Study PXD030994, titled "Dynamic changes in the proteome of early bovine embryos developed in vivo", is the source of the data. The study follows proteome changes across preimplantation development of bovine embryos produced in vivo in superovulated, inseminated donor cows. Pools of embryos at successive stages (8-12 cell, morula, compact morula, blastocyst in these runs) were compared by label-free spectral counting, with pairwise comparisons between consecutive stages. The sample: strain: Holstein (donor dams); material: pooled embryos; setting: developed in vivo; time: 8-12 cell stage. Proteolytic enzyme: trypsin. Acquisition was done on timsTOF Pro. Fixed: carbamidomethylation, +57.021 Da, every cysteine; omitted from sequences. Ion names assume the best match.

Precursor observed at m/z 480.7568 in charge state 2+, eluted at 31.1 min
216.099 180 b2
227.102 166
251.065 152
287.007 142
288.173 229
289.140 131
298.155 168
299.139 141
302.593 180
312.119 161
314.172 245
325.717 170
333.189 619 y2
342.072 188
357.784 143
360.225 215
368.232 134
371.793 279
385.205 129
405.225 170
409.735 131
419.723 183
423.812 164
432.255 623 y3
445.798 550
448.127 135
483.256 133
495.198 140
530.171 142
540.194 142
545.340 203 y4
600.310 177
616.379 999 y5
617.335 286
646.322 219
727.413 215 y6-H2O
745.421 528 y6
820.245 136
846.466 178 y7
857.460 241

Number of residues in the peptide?
Peptide length = 8 residues.

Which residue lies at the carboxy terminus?
It is lysine (K).

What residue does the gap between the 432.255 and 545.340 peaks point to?
A residue mass of 113.084, that of leucine or isoleucine (L/I), matches the observed gap of 113.085.

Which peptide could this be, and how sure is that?
  NTEAIVWK: firm

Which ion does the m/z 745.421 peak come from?
The identity of the m/z 745.421 peak is y6: the last 6 residues (EAIVWK), charge 1+.

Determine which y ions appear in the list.
y2, y3, y4, y5, y6 and y7.